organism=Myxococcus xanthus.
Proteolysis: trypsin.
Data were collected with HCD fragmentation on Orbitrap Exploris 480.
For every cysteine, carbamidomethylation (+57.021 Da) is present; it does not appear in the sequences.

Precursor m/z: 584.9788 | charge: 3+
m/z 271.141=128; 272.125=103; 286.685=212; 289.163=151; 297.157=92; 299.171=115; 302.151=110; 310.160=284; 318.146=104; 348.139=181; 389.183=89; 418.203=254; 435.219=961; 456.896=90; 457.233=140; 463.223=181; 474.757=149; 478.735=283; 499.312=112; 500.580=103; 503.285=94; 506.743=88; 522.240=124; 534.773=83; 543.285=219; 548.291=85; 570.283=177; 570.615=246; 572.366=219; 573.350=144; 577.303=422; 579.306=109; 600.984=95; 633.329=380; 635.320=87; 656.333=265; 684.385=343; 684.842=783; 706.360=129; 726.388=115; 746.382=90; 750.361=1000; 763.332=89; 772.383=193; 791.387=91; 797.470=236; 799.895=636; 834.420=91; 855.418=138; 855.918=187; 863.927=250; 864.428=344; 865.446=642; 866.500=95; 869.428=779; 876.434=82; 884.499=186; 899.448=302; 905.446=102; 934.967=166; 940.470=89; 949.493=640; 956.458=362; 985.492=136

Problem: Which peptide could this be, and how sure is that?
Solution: KAWLQGLSPK[+226.0776]ENR
Confidence: 90%

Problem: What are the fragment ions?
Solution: y2 at 289.163, y3 at 418.203, y4 at 772.383, y5 at 869.428, y5^2 at 435.219, y6 at 956.458, y6^2 at 478.735, b4 at 499.312, b6 at 684.385, b7 at 797.470, b8 at 884.499, b8-18 at 866.500, parent-17^3 at 579.306, internal LQG at 299.171

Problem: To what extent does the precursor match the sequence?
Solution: Referenced to the computed m/z of 584.9786, the error is +0.3 ppm.

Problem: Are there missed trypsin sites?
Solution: 1 left uncut: after K1.

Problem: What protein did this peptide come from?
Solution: tRNA-dihydrouridine(20/20a) synthase (BHS09_10840, A0AAE6FYA5), residues 170 to 182; the same sequence is also encoded elsewhere (other genes: 1).

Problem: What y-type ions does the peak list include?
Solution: y2, y3, y4, y5 and y6.